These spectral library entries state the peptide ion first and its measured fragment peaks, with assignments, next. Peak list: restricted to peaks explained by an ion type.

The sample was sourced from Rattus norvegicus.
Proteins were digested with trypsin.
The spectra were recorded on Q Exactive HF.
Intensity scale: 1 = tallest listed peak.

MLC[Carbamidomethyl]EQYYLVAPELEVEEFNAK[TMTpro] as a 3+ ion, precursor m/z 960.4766
120.08;0.264 = Imm-F
136.08;0.152 = Imm-Y
298.14;0.256 = int. APE
305.21;0.125 = tag ion
340.19;0.452 = int. PEL
405.16;0.120 = b3
418.14;0.214 = int. C[Carbamidomethyl]EQ
451.32;1.000 = y1
469.23;0.557 = int. PELE
522.36;0.707 = y2
568.30;0.167 = int. PELEV
619.37;0.180 = y3-NH3
636.40;0.691 = y3
662.26;0.114 = b5
697.34;0.150 = int. PELEVE
783.47;0.691 = y4
825.33;0.238 = b6
912.51;0.421 = y5
988.39;0.313 = b7
1024.53;0.133 = y6-NH3
1041.55;0.522 = y6
1101.47;0.244 = b8
1140.62;0.252 = y7
1269.67;0.116 = y8
1271.58;0.163 = b10
1608.84;0.120 = y11
Probability: 99%